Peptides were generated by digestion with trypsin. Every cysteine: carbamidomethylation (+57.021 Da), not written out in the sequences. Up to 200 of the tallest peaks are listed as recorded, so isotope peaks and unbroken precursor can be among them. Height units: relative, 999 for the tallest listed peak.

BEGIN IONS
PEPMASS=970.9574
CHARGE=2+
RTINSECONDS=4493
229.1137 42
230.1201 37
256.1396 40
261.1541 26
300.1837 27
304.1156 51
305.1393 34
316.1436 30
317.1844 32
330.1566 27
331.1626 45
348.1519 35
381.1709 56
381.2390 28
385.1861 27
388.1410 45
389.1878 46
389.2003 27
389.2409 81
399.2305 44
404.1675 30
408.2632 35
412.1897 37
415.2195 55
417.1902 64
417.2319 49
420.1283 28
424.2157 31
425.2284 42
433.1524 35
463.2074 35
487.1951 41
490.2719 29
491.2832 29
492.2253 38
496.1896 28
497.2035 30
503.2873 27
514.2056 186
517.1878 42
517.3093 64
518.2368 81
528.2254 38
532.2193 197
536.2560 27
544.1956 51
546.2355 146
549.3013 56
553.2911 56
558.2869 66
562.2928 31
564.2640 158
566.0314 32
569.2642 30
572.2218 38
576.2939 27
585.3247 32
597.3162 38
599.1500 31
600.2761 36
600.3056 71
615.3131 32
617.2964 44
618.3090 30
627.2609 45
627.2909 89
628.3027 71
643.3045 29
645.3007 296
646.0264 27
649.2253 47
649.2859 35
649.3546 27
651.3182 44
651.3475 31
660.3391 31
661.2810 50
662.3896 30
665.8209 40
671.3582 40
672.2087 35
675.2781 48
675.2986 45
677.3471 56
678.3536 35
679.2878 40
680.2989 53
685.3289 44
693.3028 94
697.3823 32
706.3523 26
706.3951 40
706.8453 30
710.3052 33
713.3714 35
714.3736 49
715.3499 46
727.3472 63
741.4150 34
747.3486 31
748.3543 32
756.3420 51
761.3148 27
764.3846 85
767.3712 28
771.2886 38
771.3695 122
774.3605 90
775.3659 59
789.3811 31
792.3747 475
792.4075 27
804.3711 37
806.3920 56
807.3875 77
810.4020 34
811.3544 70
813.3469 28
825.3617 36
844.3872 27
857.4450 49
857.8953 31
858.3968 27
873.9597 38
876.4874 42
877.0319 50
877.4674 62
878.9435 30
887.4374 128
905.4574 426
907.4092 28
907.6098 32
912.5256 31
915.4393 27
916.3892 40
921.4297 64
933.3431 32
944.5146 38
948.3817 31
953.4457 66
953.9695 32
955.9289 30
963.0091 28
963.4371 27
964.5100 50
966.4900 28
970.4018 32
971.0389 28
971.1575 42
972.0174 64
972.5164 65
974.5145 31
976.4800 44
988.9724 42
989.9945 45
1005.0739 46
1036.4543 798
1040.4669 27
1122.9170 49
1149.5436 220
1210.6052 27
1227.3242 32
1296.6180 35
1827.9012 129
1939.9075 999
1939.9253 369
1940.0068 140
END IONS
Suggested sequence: VETSDLFLPQCMMLEK (99%)
Calculated mass: 1939.9093 Da
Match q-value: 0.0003
Peptide ends: one end was not made by the enzyme
Interpreted peaks:
ion	m/z
y3	389.2409
y5	651.3182
y6	811.3544
y8	1036.4543
y9	1149.5436
y10	1296.6180
y13(2+)	806.3920
y15(2+)	921.4297
b2	229.1137
b4	417.1902
b5	532.2193
b6	645.3007
b7	792.3747
b8	905.4574
b5-H2O	514.2056
b6-H2O	627.2909
b7-H2O	774.3605
b8-H2O	887.4374
a4	389.2003
a7	764.3846
a8	877.4674
int. TSD	304.1156
int. ETSD	433.1524
int. PQCM	517.1878
int. PQCMML	761.3148
b7-H2O M+1	775.3659